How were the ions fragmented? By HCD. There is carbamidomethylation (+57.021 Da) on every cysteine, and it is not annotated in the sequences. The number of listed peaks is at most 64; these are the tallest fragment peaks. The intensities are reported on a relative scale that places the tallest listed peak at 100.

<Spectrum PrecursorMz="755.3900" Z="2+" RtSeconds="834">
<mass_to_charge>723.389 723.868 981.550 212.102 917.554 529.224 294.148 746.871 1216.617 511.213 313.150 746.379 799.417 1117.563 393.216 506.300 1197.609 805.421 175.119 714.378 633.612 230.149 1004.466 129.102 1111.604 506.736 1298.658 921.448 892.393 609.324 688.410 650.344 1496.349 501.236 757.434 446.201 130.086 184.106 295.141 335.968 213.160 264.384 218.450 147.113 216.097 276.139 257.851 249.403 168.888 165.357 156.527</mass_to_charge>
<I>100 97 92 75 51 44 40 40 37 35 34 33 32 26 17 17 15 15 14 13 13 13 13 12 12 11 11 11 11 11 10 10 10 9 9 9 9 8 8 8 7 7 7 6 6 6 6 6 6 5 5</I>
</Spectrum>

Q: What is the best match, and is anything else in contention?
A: PNTSEPQHLLVM(ox)K - 0.99

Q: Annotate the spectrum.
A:
129.102,y1-H2O
130.086,y1-NH3
147.113,y1
184.106,a2
212.102,b2
213.160,int. LV
216.097,int. NT
230.149,y2-CH4SO
276.139,y2-H2O
294.148,y2
295.141,b3-H2O
313.150,b3
393.216,y3
446.201,b8^2+
506.300,y4
511.213,b5-H2O
529.224,b5
688.410,int. PQHLLV
723.389,prec-CH4SO^2+
746.379,prec-H2O^2+
746.871,prec-NH3^2+
917.554,y8-CH4SO
981.550,y8
1004.466,b9
1117.563,b10
1216.617,b11
1298.658,y11

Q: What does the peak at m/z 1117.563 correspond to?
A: The peak at m/z 1117.563 is b10: the first 10 residues (PNTSEPQHLL), charge 1+.